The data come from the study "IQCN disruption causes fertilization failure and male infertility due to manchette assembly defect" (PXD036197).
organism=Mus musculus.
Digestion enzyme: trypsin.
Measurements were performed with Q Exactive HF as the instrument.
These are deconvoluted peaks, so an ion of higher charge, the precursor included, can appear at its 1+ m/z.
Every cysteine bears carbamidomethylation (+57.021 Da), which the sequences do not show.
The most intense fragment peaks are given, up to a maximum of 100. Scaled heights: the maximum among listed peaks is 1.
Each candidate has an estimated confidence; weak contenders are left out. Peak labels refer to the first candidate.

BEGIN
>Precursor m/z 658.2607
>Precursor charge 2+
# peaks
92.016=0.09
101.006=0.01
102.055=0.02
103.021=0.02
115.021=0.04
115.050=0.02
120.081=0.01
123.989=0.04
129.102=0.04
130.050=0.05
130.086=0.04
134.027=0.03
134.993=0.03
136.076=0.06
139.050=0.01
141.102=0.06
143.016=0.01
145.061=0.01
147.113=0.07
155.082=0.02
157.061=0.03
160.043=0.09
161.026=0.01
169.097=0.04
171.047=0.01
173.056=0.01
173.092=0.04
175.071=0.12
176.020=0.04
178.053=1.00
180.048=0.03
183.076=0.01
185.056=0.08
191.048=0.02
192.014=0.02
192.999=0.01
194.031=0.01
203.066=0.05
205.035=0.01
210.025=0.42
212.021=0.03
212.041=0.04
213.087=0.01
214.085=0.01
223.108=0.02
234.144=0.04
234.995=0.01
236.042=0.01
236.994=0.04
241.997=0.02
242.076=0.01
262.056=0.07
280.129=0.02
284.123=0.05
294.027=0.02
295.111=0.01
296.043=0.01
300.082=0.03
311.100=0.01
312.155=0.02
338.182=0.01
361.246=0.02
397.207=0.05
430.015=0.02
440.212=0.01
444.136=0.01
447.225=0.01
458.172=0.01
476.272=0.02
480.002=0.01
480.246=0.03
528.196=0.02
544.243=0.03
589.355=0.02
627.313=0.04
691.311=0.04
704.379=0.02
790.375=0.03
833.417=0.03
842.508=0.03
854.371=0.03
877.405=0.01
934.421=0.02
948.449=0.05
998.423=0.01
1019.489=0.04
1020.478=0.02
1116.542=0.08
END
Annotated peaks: {"147.113": "y1 +K", "234.144": "y2 +S", "397.207": "y3 +Y", "544.243": "y4 +M[Oxidation]", "691.311": "y5 +F", "854.371": "y6 +Y", "998.423": "y8 +GS", "203.066": "b2 +DS", "129.102": "y1-H2O", "130.086": "y1-NH3", "480.246": "y4-CH4SO", "627.313": "y5-CH4SO", "790.375": "y6-CH4SO", "877.405": "y7-CH4SO", "185.056": "b2-H2O", "300.082": "b3-H2O", "444.136": "b5-H2O", "175.071": "a2", "120.081": "imm F", "136.076": "imm Y"}
Leading candidate: DSDGSYFM[Oxidation]YSK
Conf.: 99%
Modified residues: oxidation on M8
Formula: C57H78N12O22S
Calculated monoisotopic mass: 1314.5074 Da
Share of listed intensity explained: 21%
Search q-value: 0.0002
Neutral mass: 1314.507 Da
Termini: one end was not made by the enzyme
Residues the ladder does not order: D1-S2, G4-S5